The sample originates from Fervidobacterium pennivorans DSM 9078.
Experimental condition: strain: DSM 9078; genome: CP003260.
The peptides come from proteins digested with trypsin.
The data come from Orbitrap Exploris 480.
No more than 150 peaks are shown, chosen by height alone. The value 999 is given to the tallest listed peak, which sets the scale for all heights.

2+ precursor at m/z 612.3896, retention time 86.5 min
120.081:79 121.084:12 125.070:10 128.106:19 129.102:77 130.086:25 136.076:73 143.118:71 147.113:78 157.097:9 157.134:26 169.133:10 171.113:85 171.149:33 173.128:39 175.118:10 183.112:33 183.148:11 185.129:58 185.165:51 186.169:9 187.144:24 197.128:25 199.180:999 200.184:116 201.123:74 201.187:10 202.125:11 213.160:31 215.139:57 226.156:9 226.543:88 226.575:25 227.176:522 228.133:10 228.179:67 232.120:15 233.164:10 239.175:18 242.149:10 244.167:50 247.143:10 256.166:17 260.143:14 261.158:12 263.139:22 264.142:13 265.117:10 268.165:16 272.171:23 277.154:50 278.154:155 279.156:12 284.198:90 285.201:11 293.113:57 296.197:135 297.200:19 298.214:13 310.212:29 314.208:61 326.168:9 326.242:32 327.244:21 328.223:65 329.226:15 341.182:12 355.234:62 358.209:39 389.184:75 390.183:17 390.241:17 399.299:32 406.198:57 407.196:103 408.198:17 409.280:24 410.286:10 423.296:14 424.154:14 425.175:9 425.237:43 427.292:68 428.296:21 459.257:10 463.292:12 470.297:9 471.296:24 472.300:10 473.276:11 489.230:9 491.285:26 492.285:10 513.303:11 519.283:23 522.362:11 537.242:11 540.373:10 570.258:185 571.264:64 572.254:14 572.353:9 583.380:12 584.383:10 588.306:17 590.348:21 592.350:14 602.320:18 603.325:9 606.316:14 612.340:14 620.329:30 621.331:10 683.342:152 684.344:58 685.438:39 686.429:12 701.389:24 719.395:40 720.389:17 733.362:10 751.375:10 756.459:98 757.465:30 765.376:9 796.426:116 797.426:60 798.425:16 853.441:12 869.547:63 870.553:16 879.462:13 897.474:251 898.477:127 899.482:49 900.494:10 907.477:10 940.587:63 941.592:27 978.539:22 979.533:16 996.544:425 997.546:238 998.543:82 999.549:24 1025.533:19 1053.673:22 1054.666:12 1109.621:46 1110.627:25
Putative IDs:
1. AVIAIATLLNPK, probability 90%
PTMs: none
Theoretical neutral mass: 1222.7649 Da
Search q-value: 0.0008
Residues the ladder does not order: A1-V2, A6-L8
Matched peaks: y1-H2O+ 129.10; y1-NH3+ 130.09; a2+ 143.12; y1+ 147.11; b2+ 171.11; y2-H2O+ 226.16; y2+ 244.17; b3+ 284.20; b3+ isotope 285.20; y3-NH3+ 341.18; b4+ 355.23; y3+ 358.21; y4+ 471.30; y4+ isotope 472.30; y7+ 756.46; y7+ isotope 757.47; y8+ 869.55; y8+ isotope 870.55; y9+ 940.59; y9+ isotope 941.59; y10+ 1053.67
Likely interfering peptide: IIVTLLYEMK (2+), giving b2+ 227.18; y2+ 278.15; b3+ 326.24; y3+ 407.20; b4+ 427.29; b5+ 540.37; y4+ 570.26; y5+ 683.34; y6+ 796.43; y7+ 897.47; y8+ 996.54